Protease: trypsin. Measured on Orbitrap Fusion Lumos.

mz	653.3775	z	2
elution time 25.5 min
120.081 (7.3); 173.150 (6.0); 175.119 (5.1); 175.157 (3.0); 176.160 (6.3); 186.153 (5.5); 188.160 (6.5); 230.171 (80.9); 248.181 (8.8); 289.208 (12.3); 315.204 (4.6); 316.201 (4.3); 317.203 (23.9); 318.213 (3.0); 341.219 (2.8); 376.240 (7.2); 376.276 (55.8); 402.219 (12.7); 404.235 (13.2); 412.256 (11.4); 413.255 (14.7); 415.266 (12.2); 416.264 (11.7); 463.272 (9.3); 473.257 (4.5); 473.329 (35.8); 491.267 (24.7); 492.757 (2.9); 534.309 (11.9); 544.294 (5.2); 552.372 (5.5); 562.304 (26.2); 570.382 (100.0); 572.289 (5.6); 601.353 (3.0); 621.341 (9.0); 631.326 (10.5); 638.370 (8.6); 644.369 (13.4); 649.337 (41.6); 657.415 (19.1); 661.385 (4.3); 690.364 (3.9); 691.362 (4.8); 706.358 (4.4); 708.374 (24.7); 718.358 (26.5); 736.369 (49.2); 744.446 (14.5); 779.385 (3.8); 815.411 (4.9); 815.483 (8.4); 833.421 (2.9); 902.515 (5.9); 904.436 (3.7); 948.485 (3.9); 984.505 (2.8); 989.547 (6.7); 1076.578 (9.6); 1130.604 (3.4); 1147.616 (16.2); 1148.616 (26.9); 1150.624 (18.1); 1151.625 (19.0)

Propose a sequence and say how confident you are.
1) [TMT6plex]-SSSASSPPK[TMT6plex] (99%)

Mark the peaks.
230.171 whole tag, 289.208 a1, 317.203 b1, 376.240 a2, 376.276 y1, 404.235 b2, 463.272 a3, 473.257 b3-H2O, 473.329 y2, 491.267 b3, 534.309 a4, 544.294 b4-H2O, 552.372 y3-H2O, 562.304 b4, 570.382 y3, 621.341 a5, 631.326 b5-H2O, 644.369 precursor-H2O++, 649.337 b5, 657.415 y4, 708.374 a6, 718.358 b6-H2O, 736.369 b6, 744.446 y5, 815.411 b7-H2O, 815.483 y6, 833.421 b7, 902.515 y7, 989.547 y8

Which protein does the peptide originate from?
Methyl-CpG-binding protein 2 (Mecp2, Q9Z2D6), residues 355 to 363.

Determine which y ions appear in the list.
y1, y2, y3, y4, y5, y6, y7 and y8.

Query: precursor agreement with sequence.
The calculated m/z is 653.3744, so the error is +4.8 ppm.

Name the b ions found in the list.
b1, b2, b3, b4, b5, b6 and b7.